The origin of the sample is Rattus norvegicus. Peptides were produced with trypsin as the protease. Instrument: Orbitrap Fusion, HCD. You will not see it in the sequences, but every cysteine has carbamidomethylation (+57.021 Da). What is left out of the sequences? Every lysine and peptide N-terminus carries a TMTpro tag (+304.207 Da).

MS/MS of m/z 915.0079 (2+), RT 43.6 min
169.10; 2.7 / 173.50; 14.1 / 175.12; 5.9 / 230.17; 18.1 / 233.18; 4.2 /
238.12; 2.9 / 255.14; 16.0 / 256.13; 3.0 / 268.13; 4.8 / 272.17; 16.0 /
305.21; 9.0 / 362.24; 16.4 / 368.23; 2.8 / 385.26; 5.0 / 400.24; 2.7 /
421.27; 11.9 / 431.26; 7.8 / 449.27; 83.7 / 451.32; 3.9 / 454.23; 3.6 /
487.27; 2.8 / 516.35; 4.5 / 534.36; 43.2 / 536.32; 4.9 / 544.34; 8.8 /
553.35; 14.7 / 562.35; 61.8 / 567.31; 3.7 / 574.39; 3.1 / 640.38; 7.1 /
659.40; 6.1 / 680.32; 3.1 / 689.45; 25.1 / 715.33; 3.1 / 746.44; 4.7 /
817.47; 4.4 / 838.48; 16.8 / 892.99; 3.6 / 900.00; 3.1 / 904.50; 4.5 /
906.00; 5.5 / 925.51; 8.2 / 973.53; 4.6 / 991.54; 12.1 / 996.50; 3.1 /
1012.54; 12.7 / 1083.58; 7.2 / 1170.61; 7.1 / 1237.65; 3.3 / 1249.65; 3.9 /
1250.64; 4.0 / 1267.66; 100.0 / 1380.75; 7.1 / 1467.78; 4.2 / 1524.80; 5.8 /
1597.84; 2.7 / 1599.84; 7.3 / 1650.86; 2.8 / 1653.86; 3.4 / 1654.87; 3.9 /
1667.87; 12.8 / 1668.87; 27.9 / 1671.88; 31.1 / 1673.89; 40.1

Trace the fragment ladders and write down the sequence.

The precursor is at m/z 915.0079, its charge is 2+, and its neutral mass is 1828.001 Da.

Series: y; read from: C-terminus; start: water plus a proton (19.018):
y1 175.12: +156.10 = R
y2 272.17: +97.05 = P
y3 385.26: +113.09 = L/I
y5 553.35: +168.09 = possibly A + P
y6 640.38: +87.03 = S
y8 838.48: +198.10 = possibly P + T
y9 925.51: +87.03 = S
y10 1012.54: +87.03 = S
y11 1083.58: +71.04 = A
y12 1170.61: +87.03 = S
y13 1267.66: +97.05 = P
y14 1380.75: +113.09 = L/I
y15 1467.78: +87.03 = S
The gap from the last y ion to the whole peptide (MH+) is 361.23, which corresponds to G with the terminal +304.21

b series (read from the N-terminus; start 1.007, a proton):
b1 362.24: +361.23 = G with the terminal +304.21
b2 449.27: +87.03 = S
b3 562.35: +113.08 = L/I
b4 659.40: +97.05 = P
b5 746.44: +87.04 = S
b6 817.47: +71.03 = A
b7 904.50: +87.03 = S
b8 991.54: +87.04 = S

Combined: GSLPSASS(198.10 Da)S(168.09 Da)LPR. These steps give only the mass of each gap. L is written for L/I.

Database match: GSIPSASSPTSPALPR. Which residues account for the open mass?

Gap 198.10 -> PT (198.100)
Gap 168.09 -> PA (168.090)
Its calculated mass is 1828.002 Da, and the precursor gives 1828.001.

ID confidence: 0.99
Fragment annotation:
y1 +R	175.12
y2 +P	272.17
y3 +L	385.26
y5 +PA	553.35
y6 +S	640.38
y8 +PT	838.48
y9 +S	925.51
y10 +S	1012.54
y11 +A	1083.58
y12 +S	1170.61
y13 +P	1267.66
y14 +I	1380.75
y15 +S	1467.78
b1 +G	362.24
b2 +S	449.27
b3 +I	562.35
b4 +P	659.40
b5 +S	746.44
b6 +A	817.47
b7 +S	904.50
b8 +S	991.54
y2-NH3	255.14
y3-NH3	368.23
y5-NH3	536.32
y13-H2O	1249.65
y13-NH3	1250.64
b2-H2O	431.26
b3-H2O	544.34
b8-H2O	973.53
a2	421.27
a3	534.36
precursor-H2O^2	906.00
int PA	169.10
int PSA-H2O	238.12
int PSA	256.13
int PTSPA	454.23
int PTSPAL	567.31
whole tag	305.21